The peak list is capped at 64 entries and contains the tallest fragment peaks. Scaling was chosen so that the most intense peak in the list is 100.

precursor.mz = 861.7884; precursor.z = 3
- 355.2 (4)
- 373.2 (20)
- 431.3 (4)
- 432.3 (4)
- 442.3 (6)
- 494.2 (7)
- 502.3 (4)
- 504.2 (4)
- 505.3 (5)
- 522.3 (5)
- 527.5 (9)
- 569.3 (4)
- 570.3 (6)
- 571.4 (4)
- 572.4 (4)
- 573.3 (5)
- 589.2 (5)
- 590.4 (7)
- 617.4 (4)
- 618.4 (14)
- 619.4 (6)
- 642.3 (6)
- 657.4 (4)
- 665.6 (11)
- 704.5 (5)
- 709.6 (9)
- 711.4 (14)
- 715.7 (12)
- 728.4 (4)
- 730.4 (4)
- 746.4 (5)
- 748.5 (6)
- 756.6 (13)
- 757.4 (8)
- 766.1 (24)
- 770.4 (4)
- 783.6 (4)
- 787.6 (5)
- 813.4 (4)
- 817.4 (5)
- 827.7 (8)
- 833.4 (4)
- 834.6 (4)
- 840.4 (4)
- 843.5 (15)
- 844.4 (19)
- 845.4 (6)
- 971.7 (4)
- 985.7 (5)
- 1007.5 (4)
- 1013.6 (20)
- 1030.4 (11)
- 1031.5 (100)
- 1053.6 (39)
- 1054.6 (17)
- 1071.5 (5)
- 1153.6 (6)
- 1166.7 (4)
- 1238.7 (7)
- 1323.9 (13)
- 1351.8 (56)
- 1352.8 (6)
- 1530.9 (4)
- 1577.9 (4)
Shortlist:
- QSDQLPSHVLLAQLPEGGAAEPLGR	fairly high, 90%
Elemental formula: C112H183N33O37; Theoretical neutral mass: 2582.3453 Da; Share of listed intensity explained: 24%; Bonds covered: 6 of 24; Protein's organism: Myxococcus xanthus; Stretches of unproven order: Q1-S7, H8-Q13, P15-E16, G18-A19, A20-R25
Marked peaks: 527.5 y11(2+), 665.6 y20-H2O(3+), 709.6 b13(2+), 756.6 b7, 757.4 b7 iso1, 766.1 b14(2+), 770.4 y8, 827.7 y9, 971.7 b19(2+), 1053.6 y11, 1054.6 y11 iso1, 1166.7 y12, 1530.9 b14

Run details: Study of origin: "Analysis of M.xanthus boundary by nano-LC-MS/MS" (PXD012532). Species of origin: Myxococcus xanthus DK 1622. Sample details: strain: DK1622; material: colony cells from interaction zone; medium: CTT agar (1.5%); pairing: wild type with wild type (non-boundary); genotype: wild type. Proteolysis was carried out with trypsin. Setup: LTQ Orbitrap Velos, CID. Fragment tolerance: 0.5 m/z.